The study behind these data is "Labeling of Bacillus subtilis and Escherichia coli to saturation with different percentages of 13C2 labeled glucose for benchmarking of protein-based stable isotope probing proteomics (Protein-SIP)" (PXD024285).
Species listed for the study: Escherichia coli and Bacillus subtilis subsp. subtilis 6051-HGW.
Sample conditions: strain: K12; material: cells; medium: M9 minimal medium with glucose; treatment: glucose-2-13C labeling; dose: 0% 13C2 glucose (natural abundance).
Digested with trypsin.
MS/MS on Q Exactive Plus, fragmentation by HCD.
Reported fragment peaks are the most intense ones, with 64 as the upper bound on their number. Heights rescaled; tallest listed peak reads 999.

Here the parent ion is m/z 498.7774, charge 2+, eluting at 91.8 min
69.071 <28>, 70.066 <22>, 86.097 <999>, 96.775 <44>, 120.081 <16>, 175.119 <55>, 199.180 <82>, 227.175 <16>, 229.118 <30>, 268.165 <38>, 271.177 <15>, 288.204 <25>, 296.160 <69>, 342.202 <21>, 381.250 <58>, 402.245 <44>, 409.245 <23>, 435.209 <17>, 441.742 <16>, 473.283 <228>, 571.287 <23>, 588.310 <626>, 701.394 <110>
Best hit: [-17.0265]-QALIDANLR, probability 0.99
Chemical formula: C43H73N13O14; Matched intensity: 94%; Backbone bonds with an ion: 6 of 8; From protein: Phosphoribosylformylglycinamidine synthase (purL, Q8XA46); Protein positions: 169-177; Protein's organism: Escherichia coli
Fragment assignments: imm L/I at 86.10, y1 at 175.12, internal LI-CO at 199.18, internal LI at 227.18, internal ID at 229.12, a3 at 268.17, y2-NH3 at 271.18, y2 at 288.20, b3 at 296.16, internal LID at 342.20, a4 at 381.25, y3 at 402.25, b4 at 409.25, y4 at 473.28, y5-NH3 at 571.29, y5 at 588.31, y6 at 701.39